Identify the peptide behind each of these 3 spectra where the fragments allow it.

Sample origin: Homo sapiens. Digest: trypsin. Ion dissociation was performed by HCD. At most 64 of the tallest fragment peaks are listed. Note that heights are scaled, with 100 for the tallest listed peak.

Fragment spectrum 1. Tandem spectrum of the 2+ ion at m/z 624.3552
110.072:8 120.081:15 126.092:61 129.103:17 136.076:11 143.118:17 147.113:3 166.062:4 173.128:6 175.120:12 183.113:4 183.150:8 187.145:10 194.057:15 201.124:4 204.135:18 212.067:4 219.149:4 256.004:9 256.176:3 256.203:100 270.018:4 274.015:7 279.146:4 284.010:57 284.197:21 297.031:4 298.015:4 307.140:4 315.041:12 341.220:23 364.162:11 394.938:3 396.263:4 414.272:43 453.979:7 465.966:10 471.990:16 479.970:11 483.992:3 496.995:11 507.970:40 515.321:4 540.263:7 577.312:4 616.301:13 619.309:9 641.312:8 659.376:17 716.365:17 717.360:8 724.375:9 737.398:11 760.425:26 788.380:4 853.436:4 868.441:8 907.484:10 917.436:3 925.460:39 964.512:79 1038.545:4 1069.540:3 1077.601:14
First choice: [Acetyl]-KLGFTGSTPIGK (confidence 0.75) / K[Acetyl]LGFTGSTPIGK (confidence 0.20)
Too few site-determining ions to place the modification firmly.
Neutral mass: 1246.696 Da
Ion assignments (first sequence): 147.113 y1, 204.135 y2, 414.272 y4, 515.321 y5, 659.376 y7, 760.425 y8, 907.484 y9, 964.512 y10, 1077.601 y11, 284.197 b2, 341.220 b3, 129.103 y1-H2O, 396.263 y4-H2O, 716.365 b7-NH3, 143.118 a1, 256.203 a2, 120.081 imm(F)

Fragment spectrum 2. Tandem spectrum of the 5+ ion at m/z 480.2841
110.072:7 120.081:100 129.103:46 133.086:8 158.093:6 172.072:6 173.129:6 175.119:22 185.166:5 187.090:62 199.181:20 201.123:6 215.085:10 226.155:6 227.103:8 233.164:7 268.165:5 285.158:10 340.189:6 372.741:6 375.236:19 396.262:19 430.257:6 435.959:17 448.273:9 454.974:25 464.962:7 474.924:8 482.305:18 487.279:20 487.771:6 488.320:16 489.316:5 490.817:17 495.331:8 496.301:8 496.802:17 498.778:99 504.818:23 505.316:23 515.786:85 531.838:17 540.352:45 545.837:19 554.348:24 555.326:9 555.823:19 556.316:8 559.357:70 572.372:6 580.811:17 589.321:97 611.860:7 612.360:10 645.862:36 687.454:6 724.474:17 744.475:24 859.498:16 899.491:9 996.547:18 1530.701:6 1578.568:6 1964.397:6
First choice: KPGLVTKNGLVLFGNDGKALTVR (confidence 0.99)
Modified residues: none; Monoisotopic mass: 2396.3904 Da; Precursor error: -2.6 ppm; Cleavages seen: 17 of 22; Neutral mass: 2396.384 Da
Ion assignments: 175.119 y1, 375.236 y3, 488.320 y4, 559.357 y5, 687.454 y6, 744.475 y7, 372.741 y7²⁺, 859.498 y8, 430.257 y8²⁺, 487.279 y9²⁺, 515.786 y10²⁺, 589.321 y11²⁺, 645.862 y12²⁺, 226.155 b2, 396.262 b4, 495.331 b5, 724.474 b7, 448.273 b9²⁺, 504.818 b10²⁺, 554.348 b11²⁺, 158.093 y1-NH3, 580.811 y11-NH3²⁺, 133.086 b3-H2O²⁺, 496.301 b10-NH3²⁺, 545.837 b11-NH3²⁺, 172.072 internal NG, 173.129 internal VT-CO, 201.123 internal VT, 268.165 internal PGL, 285.158 internal NGL, 120.081 imm(F), 505.316 b10²⁺ 13C

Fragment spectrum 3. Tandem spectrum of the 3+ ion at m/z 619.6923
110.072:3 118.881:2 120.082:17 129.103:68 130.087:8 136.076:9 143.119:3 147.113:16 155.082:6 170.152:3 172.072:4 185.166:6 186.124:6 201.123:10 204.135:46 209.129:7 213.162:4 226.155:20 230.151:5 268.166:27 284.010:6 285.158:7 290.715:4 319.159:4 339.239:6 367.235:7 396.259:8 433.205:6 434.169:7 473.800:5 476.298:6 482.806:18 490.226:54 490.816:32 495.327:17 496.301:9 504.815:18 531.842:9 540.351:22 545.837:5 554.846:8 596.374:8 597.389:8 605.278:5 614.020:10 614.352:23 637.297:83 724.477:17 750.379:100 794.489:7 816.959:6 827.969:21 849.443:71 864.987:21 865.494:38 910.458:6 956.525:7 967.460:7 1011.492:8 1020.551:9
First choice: KPGLVTKNGLVLFGNDGK (confidence 0.99)
Modified residues: none; Monoisotopic mass: 1856.0520 Da; Precursor error: +1.7 ppm; Cleavages seen: 14 of 17; Neutral mass: 1856.055 Da
Ion assignments: 147.113 y1, 204.135 y2, 319.159 y3, 433.205 y4, 490.226 y5, 637.297 y6, 750.379 y7, 849.443 y8, 864.987 y17²⁺, 226.155 b2, 396.259 b4, 495.327 b5, 596.374 b6, 724.477 b7, 504.815 b10²⁺, 129.103 y1-H2O, 130.087 y1-NH3, 186.124 y2-H2O, 209.129 b2-NH3, 496.301 b10-NH3²⁺, 545.837 b11-NH3²⁺, 614.020 precursor-NH3³⁺, 155.082 internal PG, 172.072 internal NG, 201.123 internal VT, 230.151 internal TK, 268.166 internal PGL, 285.158 internal NGL, 367.235 internal PGLV, 434.169 internal FGND, 120.082 imm(F), 865.494 y17²⁺ 13C